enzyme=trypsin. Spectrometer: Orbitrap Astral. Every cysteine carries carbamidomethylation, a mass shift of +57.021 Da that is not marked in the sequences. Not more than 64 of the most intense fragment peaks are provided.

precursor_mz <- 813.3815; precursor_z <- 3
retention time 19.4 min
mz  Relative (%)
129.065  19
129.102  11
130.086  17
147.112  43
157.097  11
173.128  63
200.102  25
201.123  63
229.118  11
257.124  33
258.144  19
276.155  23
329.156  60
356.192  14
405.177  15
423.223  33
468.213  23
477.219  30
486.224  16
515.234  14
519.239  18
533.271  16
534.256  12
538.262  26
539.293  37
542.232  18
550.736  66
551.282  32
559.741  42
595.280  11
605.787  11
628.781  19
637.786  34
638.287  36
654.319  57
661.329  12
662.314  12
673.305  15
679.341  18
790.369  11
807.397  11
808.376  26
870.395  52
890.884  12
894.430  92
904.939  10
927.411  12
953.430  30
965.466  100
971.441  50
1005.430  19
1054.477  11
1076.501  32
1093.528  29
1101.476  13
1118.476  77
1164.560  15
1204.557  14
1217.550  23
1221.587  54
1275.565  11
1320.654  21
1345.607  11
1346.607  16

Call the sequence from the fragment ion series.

Precursor m/z = 813.3815, charge = 3+, neutral mass = 2437.123 Da.

y series, C-terminal residue first, counted from water plus a proton (19.018):
y1 147.112: +128.094 = K
y2 276.155: +129.043 = E
y3 423.223: +147.068 = F
y4 551.282: +128.059 = Q
y5 679.341: +128.059 = Q
y6 807.397: +128.056 = Q
y7 894.430: +87.033 = S
y8 965.466: +71.036 = A
y9 1093.528: +128.062 = Q
y10 1164.560: +71.032 = A
y11 1221.587: +57.027 = G
y12 1320.654: +99.067 = V
Going from the last y ion to the whole peptide (MH+): 1117.48 = a stretch that the mass alone does not identify

Here is the b series, read from the N-terminus and starting from a proton (1.007):
b 329.156: +328.149 = a stretch that the mass alone does not identify
b 539.293: +210.137 = a gap consistent with L/I + P
b 654.319: +115.026 = D
b 870.395: +216.076 = a gap consistent with D + T, or E + S
b 971.441: +101.046 = T
b 1118.476: +147.035 = M(+15.99)
b 1217.550: +99.074 = V
b 1345.607: +128.057 = a gap consistent with Q, or A + G

Combined: <328.149><210.137>D<216.076>TM[Oxidation]VGAQASQQQFEK. These steps give only the mass of each gap.

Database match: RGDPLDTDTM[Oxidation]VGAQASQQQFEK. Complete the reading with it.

328.149: RGD, 328.150 by calculation
210.137: PL, 210.137 by calculation
216.076: TD, 216.075 by calculation
Whole peptide: calculated 2437.118 Da, measured 2437.123.

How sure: 99%
Annotated peaks:
- 147.112: y1
- 276.155: y2
- 423.223: y3
- 551.282: y4
- 679.341: y5
- 807.397: y6
- 894.430: y7
- 965.466: y8
- 1093.528: y9
- 1164.560: y10
- 1221.587: y11
- 1320.654: y12
- 329.156: b3
- 539.293: b5
- 654.319: b6
- 870.395: b8
- 971.441: b9
- 486.224: b9++
- 1118.476: b10
- 559.741: b10++
- 1217.550: b11
- 637.786: b12++
- 1345.607: b13
- 673.305: b13++
- 129.102: y1-H2O
- 130.086: y1-NH3
- 258.144: y2-H2O
- 533.271: y4-H2O
- 534.256: y4-NH3
- 661.329: y5-H2O
- 662.314: y5-NH3
- 790.369: y6-NH3
- 1076.501: y9-NH3
- 538.262: y9-H2O++
- 1204.557: y11-NH3
- 953.430: b9-H2O
- 477.219: b9-H2O++
- 1054.477: b10-CH4SO
- 550.736: b10-H2O++
- 628.781: b12-H2O++
- 129.065: GA internal
- 157.097: VG internal
- 200.102: AQ internal
- 201.123: LD-CO internal
- 229.118: LD internal
- 257.124: QQ internal
- 356.192: VGAQ internal
- 405.177: QFE internal
- 638.287: b12++ 13C
- 1346.607: b13 13C